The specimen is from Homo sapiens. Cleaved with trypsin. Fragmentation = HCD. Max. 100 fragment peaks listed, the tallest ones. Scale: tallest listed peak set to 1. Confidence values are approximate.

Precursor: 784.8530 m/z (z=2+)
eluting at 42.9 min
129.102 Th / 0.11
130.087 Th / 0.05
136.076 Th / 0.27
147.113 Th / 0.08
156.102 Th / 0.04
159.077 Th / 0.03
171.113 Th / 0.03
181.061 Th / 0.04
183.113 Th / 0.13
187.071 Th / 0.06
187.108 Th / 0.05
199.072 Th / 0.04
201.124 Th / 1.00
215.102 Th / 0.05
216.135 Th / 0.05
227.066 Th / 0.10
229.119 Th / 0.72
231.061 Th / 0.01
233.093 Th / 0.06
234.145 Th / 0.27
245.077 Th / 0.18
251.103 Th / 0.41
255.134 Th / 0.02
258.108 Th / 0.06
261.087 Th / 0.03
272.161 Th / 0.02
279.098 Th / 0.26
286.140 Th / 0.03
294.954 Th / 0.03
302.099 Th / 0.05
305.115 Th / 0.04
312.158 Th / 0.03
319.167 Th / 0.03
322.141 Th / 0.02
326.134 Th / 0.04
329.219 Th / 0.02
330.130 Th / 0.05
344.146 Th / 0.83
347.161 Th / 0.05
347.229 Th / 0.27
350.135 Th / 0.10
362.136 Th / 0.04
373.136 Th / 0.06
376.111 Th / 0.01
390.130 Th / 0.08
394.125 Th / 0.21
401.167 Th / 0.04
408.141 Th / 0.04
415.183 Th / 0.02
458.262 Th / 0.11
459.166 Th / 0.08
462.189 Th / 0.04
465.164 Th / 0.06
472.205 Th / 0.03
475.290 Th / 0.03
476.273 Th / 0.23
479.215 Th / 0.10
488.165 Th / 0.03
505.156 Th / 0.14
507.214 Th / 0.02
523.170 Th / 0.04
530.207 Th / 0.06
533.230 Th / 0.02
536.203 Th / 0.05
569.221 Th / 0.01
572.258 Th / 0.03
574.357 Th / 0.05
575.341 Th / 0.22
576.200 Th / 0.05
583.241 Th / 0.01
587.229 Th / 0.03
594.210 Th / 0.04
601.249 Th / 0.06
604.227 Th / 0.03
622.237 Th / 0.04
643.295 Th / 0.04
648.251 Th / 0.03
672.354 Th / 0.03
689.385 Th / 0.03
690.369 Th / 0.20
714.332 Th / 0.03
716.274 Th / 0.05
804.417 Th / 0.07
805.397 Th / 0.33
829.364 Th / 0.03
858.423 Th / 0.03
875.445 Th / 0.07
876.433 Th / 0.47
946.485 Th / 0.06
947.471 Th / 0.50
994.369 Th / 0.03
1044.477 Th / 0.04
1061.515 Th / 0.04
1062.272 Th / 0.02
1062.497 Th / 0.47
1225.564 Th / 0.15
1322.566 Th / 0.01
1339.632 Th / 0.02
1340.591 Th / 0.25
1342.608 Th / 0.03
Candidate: VEDYDAADDVQ[+0.9840]LSK (0.99)
Chemical formula: C66H101N15O29
Monoisotopic mass: 1567.6890 Da
Share of listed intensity explained: 82%
Cleavages seen: 12 of 13
Source protein: Basal cell adhesion molecule (BCAM, P50895)
Position in protein: 339-352
Taxon: Homo sapiens
Neutral mass: 1567.691 Da
Peak assignments: 129.102 is y1-18 | 130.087 is y1-17 | 136.076 is immonium Y | 147.113 is y1 | 159.077 is int(DA-28) | 187.071 is int(DA) | 187.108 is int(DV-28) | 201.124 is a2 | 215.102 is int(DV) | 216.135 is y2-18 | 227.066 is int(ED-18) | 229.119 is b2 | 231.061 is int(DD) | 234.145 is y2 | 245.077 is int(ED) | 251.103 is int(DY-28) | 258.108 is int(DAA) | 279.098 is int(DY) | 302.099 is int(ADD) | 326.134 is b3-18 | 329.219 is y3-18 | 330.130 is int(DDV) | 344.146 is b3 | 347.229 is y3 | 350.135 is int(YDA) | 373.136 is int(DAAD) | 390.130 is int(EDY-18) | 394.125 is int(DYD) | 401.167 is int(ADDV) | 408.141 is int(EDY) | 458.262 is y4-18 | 465.164 is int(DYDA) | 476.273 is y4 | 479.215 is a4 | 507.214 is b4 | 523.170 is int(EDYD) | 575.341 is y5 | 604.227 is b5-18 | 622.237 is b5 | 672.354 is y6-18 | 690.369 is y6 | 805.397 is y7 | 858.423 is y8-18 | 876.433 is y8 | 947.471 is y9 | 994.369 is b9 | 1062.497 is y10 | 1225.564 is y11 | 1322.566 is y12-18 | 1340.591 is y12